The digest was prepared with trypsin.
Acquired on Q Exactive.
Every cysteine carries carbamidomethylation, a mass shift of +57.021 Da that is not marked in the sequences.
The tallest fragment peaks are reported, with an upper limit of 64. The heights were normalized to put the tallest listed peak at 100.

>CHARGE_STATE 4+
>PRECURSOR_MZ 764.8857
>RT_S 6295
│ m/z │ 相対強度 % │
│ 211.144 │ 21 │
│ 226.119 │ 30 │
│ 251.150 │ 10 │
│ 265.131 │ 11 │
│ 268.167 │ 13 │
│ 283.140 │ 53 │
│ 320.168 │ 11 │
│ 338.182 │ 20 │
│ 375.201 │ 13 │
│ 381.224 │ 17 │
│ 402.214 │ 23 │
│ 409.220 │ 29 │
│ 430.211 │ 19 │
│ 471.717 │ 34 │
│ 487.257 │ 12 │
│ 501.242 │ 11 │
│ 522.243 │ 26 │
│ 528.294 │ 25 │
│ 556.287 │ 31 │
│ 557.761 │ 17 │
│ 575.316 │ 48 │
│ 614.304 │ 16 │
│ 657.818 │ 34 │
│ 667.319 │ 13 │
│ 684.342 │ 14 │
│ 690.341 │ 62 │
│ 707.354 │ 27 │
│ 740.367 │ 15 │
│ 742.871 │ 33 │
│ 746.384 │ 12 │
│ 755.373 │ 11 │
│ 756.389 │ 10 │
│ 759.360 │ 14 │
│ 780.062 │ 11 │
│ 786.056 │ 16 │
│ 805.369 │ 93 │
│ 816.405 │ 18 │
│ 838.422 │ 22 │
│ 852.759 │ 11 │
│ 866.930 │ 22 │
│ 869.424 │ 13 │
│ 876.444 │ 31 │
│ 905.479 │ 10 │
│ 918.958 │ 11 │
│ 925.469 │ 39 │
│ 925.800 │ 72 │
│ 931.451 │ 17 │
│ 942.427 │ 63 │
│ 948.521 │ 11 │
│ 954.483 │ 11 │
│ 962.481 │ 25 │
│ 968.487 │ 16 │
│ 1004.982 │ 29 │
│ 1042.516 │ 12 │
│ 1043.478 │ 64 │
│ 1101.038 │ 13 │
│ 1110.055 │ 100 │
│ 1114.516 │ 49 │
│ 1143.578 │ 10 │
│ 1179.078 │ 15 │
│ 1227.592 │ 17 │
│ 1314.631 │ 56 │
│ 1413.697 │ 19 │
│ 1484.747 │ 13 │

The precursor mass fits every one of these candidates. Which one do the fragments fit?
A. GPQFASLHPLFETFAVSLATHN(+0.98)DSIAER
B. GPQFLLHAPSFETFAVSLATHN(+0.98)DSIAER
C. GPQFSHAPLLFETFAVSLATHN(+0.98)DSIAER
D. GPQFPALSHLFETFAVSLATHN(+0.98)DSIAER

A, namely GPQFASLHPLFETFAVSLATHN(+0.98)DSIAER. Matches (b and y ions) = 32 for A, 27 for B, 26 for C and 26 for D.

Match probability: 99%
Fragment matches: 211.14 is int. PL, 226.12 is int. PQ, 251.15 is int. LH, 265.13 is b3-H2O, 283.14 is b3, 338.18 is int. SLH, 375.20 is y3, 402.21 is a4, 409.22 is int. ASLH, 430.21 is b4, 471.72 is y8++, 487.26 is int. PLFE, 501.24 is b5, 522.24 is y9++, 557.76 is y10++, 575.32 is y5, 614.30 is y11++, 657.82 is y12++, 684.34 is b7-NH3, 690.34 is y6, 707.35 is y13++, 740.37 is y20+++, 742.87 is y14++, 786.06 is y21+++, 805.37 is y7, 816.41 is y15++, 838.42 is b8, 852.76 is y23+++, 866.93 is y16++, 876.44 is y24+++, 925.47 is y25+++, 925.80 is y25+++ isotope, 931.45 is y17++, 942.43 is y8, 1004.98 is y18++, 1043.48 is y9, 1101.04 is y20-H2O++, 1110.06 is y20++, 1114.52 is y10, 1227.59 is y11, 1314.63 is y12, 1413.70 is y13, 1484.75 is y14